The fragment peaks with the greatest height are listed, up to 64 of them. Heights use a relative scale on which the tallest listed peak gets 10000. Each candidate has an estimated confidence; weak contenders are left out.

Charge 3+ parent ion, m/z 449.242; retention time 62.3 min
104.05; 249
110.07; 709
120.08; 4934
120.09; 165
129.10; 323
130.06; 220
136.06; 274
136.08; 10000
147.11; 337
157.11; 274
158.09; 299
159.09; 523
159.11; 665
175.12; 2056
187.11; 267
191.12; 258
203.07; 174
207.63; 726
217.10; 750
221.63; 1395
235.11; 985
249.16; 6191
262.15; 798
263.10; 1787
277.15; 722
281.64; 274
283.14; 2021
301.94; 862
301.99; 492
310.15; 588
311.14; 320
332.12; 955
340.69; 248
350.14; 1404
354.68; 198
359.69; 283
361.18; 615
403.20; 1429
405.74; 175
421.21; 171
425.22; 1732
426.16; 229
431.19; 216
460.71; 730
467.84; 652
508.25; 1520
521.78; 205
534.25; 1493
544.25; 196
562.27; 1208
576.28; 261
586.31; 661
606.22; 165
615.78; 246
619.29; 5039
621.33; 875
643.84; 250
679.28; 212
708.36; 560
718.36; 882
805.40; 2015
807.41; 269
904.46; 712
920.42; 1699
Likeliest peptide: RREPWLFGER, secure, 99%
Modified residues: none | Monoisotopic mass: 1344.7051 Da | Explained intensity: 22%
Fragment annotation: {"immonium F": 120.08, "b2^2": 157.11, "y1-NH3": 158.09, "immonium W": 159.09, "y1": 175.12, "b3^2": 221.63, "b5-NH3^2": 354.68, "y3": 361.18, "y4": 508.25, "b8^2": 521.78, "b9^2": 586.31, "y5": 621.33, "b5-NH3": 708.36, "y6": 807.41, "y7": 904.46}

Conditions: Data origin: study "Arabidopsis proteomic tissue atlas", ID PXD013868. The biological material was derived from Arabidopsis thaliana. The sample: strain: Columbia-0; genotype: wild type. Protease used: trypsin. Recorded with HCD fragmentation (instrument: Q Exactive HF).